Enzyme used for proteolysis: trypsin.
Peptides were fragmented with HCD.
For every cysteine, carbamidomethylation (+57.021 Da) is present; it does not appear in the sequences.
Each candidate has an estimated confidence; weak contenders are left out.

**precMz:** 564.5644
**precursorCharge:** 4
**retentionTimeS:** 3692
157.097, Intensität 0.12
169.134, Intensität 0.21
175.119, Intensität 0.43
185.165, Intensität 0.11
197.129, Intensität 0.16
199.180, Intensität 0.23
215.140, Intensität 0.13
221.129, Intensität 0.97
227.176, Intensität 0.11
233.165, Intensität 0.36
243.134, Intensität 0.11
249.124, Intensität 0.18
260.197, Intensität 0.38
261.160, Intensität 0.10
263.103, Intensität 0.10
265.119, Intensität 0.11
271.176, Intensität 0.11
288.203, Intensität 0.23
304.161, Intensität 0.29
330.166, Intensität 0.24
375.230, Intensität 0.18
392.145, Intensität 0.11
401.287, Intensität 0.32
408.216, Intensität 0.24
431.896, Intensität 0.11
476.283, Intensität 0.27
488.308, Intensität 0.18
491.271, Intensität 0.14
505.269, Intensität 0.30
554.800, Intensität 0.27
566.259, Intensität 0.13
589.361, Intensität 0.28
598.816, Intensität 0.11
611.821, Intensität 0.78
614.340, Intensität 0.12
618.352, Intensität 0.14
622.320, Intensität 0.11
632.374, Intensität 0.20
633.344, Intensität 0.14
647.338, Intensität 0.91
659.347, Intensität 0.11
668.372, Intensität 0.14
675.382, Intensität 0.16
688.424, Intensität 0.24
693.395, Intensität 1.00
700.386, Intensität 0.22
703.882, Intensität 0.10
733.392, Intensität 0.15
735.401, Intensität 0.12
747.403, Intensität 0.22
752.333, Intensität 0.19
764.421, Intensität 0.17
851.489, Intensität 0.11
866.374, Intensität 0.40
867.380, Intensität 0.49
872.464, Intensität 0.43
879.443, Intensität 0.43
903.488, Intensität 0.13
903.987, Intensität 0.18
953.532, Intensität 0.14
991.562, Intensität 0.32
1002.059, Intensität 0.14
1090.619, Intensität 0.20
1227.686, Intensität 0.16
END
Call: GVPPVVDNIHHVNAIEYLLR [good]
PTMs: none
Elemental formula: C103H163N29O28
Calculated monoisotopic mass: 2254.2222 Da
Share of listed intensity explained: 24%
Bonds covered: 9 of 19
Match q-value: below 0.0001
Neutral mass: 2254.228 Da
What each peak is: 175.119 -> y(1), 288.203 -> y(2), 401.287 -> y(3), 693.395 -> y(5), 991.562 -> y(8), 1090.619 -> y(9), 1227.686 -> y(10), 614.340 -> y(10)++, 903.488 -> y(15)++, 700.386 -> y(18)+++, 157.097 -> b(2), 271.176 -> y(2)-NH3, 675.382 -> y(5)-H2O, 622.320 -> internal PPVVDN, 903.987 -> y(15)++ iso1